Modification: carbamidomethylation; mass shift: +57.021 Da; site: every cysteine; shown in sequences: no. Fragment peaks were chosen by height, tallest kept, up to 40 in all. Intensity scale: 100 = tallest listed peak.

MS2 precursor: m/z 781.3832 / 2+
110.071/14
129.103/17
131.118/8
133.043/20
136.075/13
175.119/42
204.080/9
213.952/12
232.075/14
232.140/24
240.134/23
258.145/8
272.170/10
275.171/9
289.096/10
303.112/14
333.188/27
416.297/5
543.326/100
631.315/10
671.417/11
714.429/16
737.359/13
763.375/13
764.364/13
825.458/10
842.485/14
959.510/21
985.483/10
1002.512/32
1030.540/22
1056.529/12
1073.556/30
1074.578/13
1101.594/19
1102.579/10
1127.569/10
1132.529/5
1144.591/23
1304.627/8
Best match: GSLCAACQK(+43.01)PITGR
Estimated confidence: probable, 90%
Competing matches: none found
Elemental formula: C62H108N22O21S2 | Calculated mass: 1560.7501 Da | Intensity explained: 66% | Protein: LIM zinc-binding domain-containing protein (DPMN_008445, A0A9D4MW54) | Residues: 584-597 | Stretches of unproven order: G1-L3, P10-I11
Labelled peaks: 133.043: C(cam) immonium | 175.119: y1 | 204.080: int. CA-28 | 232.075: int. CA | 232.140: y2 | 240.134: b3-18 | 258.145: b3 | 289.096: int. CQ | 303.112: int. CAA | 333.188: y3 | 543.326: y5 | 714.429: y6 | 825.458: y7-17 | 842.485: y7 | 985.483: y8-17 | 1002.512: y8 | 1056.529: y9-17 | 1073.556: y9 | 1127.569: y10-17 | 1144.591: y10 | 1304.627: y11

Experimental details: Sample from Dreissena polymorpha. Peptides were generated by digestion with trypsin. Tandem mass spectra were obtained on Q Exactive HF.